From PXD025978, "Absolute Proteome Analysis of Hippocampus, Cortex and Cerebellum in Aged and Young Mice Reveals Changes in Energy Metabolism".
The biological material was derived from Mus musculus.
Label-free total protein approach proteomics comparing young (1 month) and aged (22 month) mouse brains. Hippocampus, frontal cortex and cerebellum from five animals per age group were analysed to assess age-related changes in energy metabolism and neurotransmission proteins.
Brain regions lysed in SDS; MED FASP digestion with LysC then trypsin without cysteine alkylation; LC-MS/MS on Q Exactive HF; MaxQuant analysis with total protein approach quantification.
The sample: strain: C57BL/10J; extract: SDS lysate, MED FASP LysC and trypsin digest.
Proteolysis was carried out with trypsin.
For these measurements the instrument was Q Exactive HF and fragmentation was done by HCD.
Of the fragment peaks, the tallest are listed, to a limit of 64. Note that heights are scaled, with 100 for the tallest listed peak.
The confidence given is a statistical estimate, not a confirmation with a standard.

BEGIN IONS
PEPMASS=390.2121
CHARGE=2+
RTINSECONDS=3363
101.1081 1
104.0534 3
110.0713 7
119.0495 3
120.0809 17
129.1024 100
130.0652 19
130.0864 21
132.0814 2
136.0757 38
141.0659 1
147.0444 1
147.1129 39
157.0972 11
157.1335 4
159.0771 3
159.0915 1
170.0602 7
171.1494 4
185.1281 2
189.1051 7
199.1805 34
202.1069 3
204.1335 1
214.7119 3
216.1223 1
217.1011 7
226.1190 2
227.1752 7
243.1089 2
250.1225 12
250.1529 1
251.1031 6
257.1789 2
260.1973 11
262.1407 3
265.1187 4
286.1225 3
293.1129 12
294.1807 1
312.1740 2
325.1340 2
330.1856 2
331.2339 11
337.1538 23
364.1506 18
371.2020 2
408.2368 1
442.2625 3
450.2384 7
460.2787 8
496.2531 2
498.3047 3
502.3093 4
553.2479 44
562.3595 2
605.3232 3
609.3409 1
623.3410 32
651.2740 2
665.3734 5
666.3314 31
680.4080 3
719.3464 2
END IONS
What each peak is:
m/z 147.1129: y1 +K
m/z 250.1225: y2 +C
m/z 337.1538: y3 +S
m/z 450.2384: y4 +I
m/z 553.2479: y5 +C
m/z 666.3314: y6 +L
m/z 227.1752: b2 +IL
m/z 330.1856: b3 +C
m/z 129.1024: y1-H2O
m/z 130.0864: y1-NH3
m/z 312.1740: b3-H2O
m/z 199.1805: a2
m/z 101.1081: immonium K
Putative peptide: ILCISCK, very strong, 99%
Molecular formula: C33H62N8O9S2; Mass error: +2.0 ppm; Explained intensity: 52%; Bonds covered: 6 of 6; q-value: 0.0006; Species: Mus musculus